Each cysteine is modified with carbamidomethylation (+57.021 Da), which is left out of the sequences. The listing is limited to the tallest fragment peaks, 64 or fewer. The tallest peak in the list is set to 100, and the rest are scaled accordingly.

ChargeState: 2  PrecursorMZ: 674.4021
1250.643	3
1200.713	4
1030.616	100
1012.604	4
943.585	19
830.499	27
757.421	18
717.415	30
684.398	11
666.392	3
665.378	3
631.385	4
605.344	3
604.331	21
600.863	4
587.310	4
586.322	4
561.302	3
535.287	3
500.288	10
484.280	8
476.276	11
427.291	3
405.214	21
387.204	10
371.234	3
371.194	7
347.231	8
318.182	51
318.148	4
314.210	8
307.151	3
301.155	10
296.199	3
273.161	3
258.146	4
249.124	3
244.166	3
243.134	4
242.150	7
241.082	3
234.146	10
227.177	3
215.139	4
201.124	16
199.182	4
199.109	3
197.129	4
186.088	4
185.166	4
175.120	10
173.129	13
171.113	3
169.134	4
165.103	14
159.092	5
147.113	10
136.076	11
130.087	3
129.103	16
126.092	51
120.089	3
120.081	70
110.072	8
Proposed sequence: FK(ac)SLLIQELSK
Estimated confidence: 0.75
Close rivals: (ac)-FKSLLIQELSK (prob. 0.25)
Positional isomers that this scan does not fully resolve.
Protein's organism: Homo sapiens
Peak assignments under the best match:
147.11: y1
234.15: y2
347.23: y3
476.28: y4
604.33: y5
717.42: y6
830.50: y7
943.59: y8
1030.62: y9
1200.71: y10
600.86: y10++
318.18: b2
405.21: b3
631.39: b5
129.10: y1-H2O
130.09: y1-NH3
586.32: y5-H2O
587.31: y5-NH3
1012.60: y9-H2O
301.16: b2-NH3
387.20: b3-H2O
500.29: b4-H2O
173.13: int SL-CO
199.18: int LL-CO
201.12: int SL
215.14: int EL-CO
227.18: int LL
242.15: int IQ
243.13: int EL
258.15: int K(ac)S
296.20: int SLL-H2O
314.21: int SLL
371.19: int IQE
427.29: int SLLI
484.28: int LIQE
120.08: immonium F
126.09: immonium K(ac)-NH3

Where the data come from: This one is from Homo sapiens. The sample was digested using trypsin. Which fragmentation method? HCD.